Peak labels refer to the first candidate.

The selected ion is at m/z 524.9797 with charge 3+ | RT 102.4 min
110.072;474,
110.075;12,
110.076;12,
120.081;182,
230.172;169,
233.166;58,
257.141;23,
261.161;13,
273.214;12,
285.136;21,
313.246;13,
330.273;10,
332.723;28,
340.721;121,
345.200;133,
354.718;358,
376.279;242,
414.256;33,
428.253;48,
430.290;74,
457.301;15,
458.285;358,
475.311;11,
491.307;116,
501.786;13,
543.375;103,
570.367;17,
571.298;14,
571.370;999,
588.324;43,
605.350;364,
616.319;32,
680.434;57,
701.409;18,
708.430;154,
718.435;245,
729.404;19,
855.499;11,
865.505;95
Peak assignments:
mz,ion
376.279,y(1)
491.307,y(2)
605.350,y(3)
718.435,y(4)
865.505,y(5)
501.786,y(6)^2
345.200,b(1)
458.285,b(2)
571.370,b(3)
708.430,b(4)
354.718,b(4)^2
855.499,b(5)
428.253,b(5)^2
588.324,y(3)-NH3
701.409,y(4)-NH3
430.290,a(2)
543.375,a(3)
680.434,a(4)
233.166,internal FL-CO
257.141,internal HF-CO
261.161,internal FL
285.136,internal HF
110.072,imm(H)
120.081,imm(F)
230.172,cleaved tag
Peptide call: (+229.16)-DLLHFLNDK(+229.16)
ID confidence: 0.99
Could also be: nothing close
Modifications: a TMT 6/10/11-plex tag on the N-terminus and a TMT 6/10/11-plex tag on K9
Formula: C67[13C]8H119N15[15N]2O19
Share of listed intensity explained: 93%
Cleavages seen: 8 of 8
Taxon: Desulfitobacterium hafniense
Residues whose order the peaks leave open: none

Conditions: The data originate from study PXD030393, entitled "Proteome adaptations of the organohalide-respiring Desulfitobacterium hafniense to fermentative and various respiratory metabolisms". Taxon: Desulfitobacterium hafniense DCB-2. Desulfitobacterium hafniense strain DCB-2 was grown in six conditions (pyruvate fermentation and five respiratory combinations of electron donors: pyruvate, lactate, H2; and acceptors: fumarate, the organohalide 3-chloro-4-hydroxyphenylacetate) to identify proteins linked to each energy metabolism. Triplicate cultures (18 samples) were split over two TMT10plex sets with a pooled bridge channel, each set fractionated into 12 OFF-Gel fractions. Recorded for this sample: strain: DCB-2; material: cells; extract: OFF-Gel peptide fraction; fraction: 05. The peptides come from proteins digested with trypsin. Measured on Orbitrap Fusion Lumos (HCD).